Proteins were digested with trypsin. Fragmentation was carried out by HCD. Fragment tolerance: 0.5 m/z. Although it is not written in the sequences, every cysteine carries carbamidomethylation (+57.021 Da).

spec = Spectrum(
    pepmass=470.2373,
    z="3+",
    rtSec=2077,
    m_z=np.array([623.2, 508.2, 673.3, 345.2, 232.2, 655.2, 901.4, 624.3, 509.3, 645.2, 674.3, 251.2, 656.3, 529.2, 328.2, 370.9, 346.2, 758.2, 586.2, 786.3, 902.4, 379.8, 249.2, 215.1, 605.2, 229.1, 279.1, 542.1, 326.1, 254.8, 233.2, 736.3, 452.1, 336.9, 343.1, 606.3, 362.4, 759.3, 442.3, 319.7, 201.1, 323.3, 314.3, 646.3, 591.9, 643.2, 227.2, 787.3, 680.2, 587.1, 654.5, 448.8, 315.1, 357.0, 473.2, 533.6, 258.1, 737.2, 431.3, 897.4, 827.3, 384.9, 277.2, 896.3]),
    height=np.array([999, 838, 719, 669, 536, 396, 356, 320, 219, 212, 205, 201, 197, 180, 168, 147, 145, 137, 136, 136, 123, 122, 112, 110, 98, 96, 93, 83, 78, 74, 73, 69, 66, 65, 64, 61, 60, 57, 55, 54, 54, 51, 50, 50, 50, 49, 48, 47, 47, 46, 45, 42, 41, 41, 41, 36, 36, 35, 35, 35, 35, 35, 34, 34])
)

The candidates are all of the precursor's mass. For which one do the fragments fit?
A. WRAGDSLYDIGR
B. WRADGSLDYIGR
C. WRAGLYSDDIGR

Answer: B, WRADGSLDYIGR.

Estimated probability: 0.99
Ion assignments: 215.1 y(2)-17; 232.2 y(2); 326.1 b(2)-17; 328.2 b(6)-18^2+ or y(3)-17; 343.1 b(2); 345.2 y(3); 508.2 y(4); 509.3 y(4) 13C; 529.2 b(4); 533.6 y(10)^2+; 586.2 b(5); 587.1 b(5) 13C; 605.2 y(5)-18; 623.2 y(5); 624.3 y(5) 13C; 655.2 b(6)-18; 656.3 b(6)-18 13C; 673.3 b(6); 674.3 b(6) 13C; 736.3 y(6); 737.2 y(6) 13C; 786.3 b(7); 787.3 b(7) 13C; 901.4 b(8); 902.4 b(8) 13C